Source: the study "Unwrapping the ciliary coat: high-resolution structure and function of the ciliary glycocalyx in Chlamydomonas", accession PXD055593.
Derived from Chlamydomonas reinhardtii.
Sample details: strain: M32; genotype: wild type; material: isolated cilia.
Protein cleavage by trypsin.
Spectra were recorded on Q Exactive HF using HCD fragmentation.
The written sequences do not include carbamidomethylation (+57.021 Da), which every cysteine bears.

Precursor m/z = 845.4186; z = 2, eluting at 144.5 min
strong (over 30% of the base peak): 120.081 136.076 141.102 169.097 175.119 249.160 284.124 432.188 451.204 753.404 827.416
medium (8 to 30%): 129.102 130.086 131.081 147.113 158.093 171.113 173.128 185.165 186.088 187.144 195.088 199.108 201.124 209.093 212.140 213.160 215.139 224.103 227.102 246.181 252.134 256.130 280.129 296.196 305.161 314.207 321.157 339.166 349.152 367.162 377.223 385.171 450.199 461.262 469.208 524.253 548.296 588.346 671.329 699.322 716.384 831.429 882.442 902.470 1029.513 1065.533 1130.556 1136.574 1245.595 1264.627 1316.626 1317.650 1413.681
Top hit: IYPADTFEGQFVFR
Confidence: confident, 99%
Mods: none; Formula: C81H112N18O22; Calculated mass: 1688.8199 Da; Share of listed intensity explained: 36%; Bonds covered: 8 of 13; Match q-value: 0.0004
Fragment assignments: imm(F) = 120.081 | imm(Y) = 136.076 | y1-NH3 = 158.093 | y1 = 175.119 | a2 = 249.160 | int PAD = 284.124 | y2-NH3 = 305.161 | int PADT = 385.171 | y6 = 753.404 | y7 = 882.442 | y8 = 1029.513 | y9 = 1130.556 | y10 = 1245.595 | y11 = 1316.626 | y12 = 1413.681